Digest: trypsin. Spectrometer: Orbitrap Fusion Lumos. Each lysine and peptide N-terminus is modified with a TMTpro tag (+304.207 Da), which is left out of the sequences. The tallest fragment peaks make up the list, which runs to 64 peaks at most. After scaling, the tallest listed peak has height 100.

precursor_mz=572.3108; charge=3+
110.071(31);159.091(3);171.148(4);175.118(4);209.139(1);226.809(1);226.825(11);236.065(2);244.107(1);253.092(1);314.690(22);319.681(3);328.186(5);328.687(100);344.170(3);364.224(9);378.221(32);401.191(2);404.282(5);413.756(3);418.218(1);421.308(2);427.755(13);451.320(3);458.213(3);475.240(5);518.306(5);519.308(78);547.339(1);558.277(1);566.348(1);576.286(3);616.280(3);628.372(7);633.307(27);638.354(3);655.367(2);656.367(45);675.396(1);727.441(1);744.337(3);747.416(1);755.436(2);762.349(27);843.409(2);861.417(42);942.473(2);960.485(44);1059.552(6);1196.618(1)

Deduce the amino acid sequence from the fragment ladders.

In neutral form, the 3+ precursor at m/z 572.3108 has a mass of 1713.911 Da.

We read the y series from the C-terminus, starting from water plus a proton (19.018):
y1 175.118: +156.100 = R
y3 418.218: +243.100 = a gap that may be D + Q, or E + N, or G + W (this step gives no order)
y4 475.240: +57.022 = G
y5 576.286: +101.046 = T
y6 633.307: +57.021 = G
y7 762.349: +129.042 = E
y8 861.417: +99.068 = V
y9 960.485: +99.068 = V
y10 1059.552: +99.067 = V
y11 1196.618: +137.066 = H
From the last y ion to the whole peptide (MH+): 518.30 = a gap that may be D + V, after taking off the terminal +304.21 (this step gives no order)

b ions in order from the N-terminus, measured from a proton (1.007):
b1 404.282: +403.275 = V with the terminal +304.21
b2 519.308: +115.026 = D
b3 656.367: +137.059 = H
b4 755.436: +99.069 = V

Sequence with mass gaps: VDHVVVEGTG[243.100 Da]R.

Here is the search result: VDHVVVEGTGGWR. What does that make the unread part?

GW weighs 243.101, for the gap of 243.100.
The whole peptide comes to 1713.912 Da, against 1713.911 measured.

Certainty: 0.99
Fragment assignments:
y1 175.118
y3 418.218
y4 475.240
y5 576.286
y6 633.307
y7 762.349
y8 861.417
y9 960.485
y10 1059.552
y11 1196.618
b1 404.282
b2 519.308
b3 656.367
b3 2+ 328.687
b4 755.436
b4 2+ 378.221
b5 2+ 427.755
y2-NH3 344.170
y3-NH3 401.191
y4-NH3 458.213
y5-H2O 558.277
y6-NH3 616.280
y7-H2O 744.337
y8-H2O 843.409
y9-H2O 942.473
b3-H2O 638.354
b3-H2O 2+ 319.681
a3 628.372
a4 727.441
internal GW 244.107
internal DH 253.092
internal VVE 328.186
H immonium 110.071
W immonium 159.091